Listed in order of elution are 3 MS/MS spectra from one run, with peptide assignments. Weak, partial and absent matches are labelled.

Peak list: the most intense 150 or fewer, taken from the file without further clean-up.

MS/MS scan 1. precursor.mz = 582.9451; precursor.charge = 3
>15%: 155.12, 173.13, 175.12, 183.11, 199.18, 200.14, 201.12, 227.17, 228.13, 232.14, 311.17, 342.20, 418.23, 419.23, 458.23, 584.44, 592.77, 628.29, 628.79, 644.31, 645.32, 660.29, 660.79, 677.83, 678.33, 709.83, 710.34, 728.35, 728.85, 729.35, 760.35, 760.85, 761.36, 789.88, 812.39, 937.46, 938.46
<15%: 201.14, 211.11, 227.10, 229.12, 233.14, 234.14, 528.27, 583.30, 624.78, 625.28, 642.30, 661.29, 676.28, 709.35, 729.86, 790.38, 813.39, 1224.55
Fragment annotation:
175.12 y1
200.14 a2
201.14 a2 13C
211.11 b2-17
228.13 b2
232.14 y2
233.14 y2 13C
458.23 y4
592.77 y10-64^2
624.78 y10^2
625.28 y10^2 13C
628.29 y11-64^2
628.79 y11-64^2 13C
644.31 y5
645.32 y5 13C
660.29 y11^2
660.79 y11^2 13C
661.29 y11^2 13C2
Suggested sequence: NLQAAGM(+15.99)ERDWPEGR picked at isotope +1 80% / NLQAAGMERDW(+15.99)PEGR picked at isotope +1 5%

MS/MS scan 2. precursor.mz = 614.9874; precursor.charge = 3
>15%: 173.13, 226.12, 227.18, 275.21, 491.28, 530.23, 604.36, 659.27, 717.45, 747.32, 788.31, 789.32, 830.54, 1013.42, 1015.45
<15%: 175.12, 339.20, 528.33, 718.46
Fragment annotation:
226.12 int PQ
227.18 int IL
275.21 y2
339.20 int PQI
491.28 y4
528.33 y9^2
530.23 b5-18
604.36 y5
659.27 b6
717.45 y6
718.46 y6 13C
788.31 b7
789.32 b7 13C
830.54 y7
1013.42 b9
Suggested sequence: M(+15.99)EASLE(-18.01)EPQILITDKK 35% / M(+15.99)EASLEE(-18.01)PQILITDKK 20% / M(+15.99)E(-18.01)ASLEEPQILITDKK 20% / M(+15.99)EAS(-18.01)LEEPQILITDKK 15%

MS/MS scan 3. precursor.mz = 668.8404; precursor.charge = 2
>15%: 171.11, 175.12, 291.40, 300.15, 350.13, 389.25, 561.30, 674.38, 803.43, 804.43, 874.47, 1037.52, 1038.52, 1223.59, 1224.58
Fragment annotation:
171.11 b2
175.12 y1
300.15 b3
350.13 int GEY
561.30 y5
674.38 y6
803.43 y7
804.43 y7 13C
874.47 y8
1037.52 y9
1038.52 y9 13C
1223.59 y11
Suggested sequence: IGEYAELGD(+14.02)VTR 85%
Elemental formula: C58H93N15O21

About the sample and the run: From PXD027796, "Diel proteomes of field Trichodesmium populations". Sample details: organism: Trichodesmium; material: colonies of mixed morphology; setting: open ocean surface, subtropical Atlantic; extract: SDS protein extract, tryptic digest. Digestion of the proteins employed trypsin. What were the spectra measured on? Q Exactive HF.